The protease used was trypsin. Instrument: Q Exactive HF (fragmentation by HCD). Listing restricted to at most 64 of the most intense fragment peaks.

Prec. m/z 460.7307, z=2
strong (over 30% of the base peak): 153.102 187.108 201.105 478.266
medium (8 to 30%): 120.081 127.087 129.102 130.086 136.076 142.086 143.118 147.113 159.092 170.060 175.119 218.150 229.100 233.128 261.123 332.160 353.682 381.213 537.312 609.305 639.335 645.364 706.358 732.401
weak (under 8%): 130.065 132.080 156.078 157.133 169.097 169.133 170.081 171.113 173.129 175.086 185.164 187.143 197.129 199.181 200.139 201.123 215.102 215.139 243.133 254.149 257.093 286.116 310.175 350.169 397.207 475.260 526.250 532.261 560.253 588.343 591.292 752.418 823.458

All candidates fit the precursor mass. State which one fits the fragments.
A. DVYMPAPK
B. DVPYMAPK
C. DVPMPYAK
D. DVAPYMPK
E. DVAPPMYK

C, i.e. DVPMPYAK. Tally of matched b and y ions: 4 for A, 5 for B, 8 for C, 4 for D and 5 for E.

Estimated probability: 0.99
Peaks accounted for:
y1-H2O: 129.10
y1-NH3: 130.09
imm(Y): 136.08
y1: 147.11
VP-CO internal: 169.13
a2: 187.11
VP internal: 197.13
y2-H2O: 200.14
PM-CO internal: 201.11
y2-NH3: 201.12
b2: 215.10
y2: 218.15
PM internal: 229.10
PY-CO internal: 233.13
PY internal: 261.12
PYA internal: 332.16
y6++: 353.68
y3: 381.21
y4: 478.27
PMPYA internal: 560.25
y5: 609.31
y6: 706.36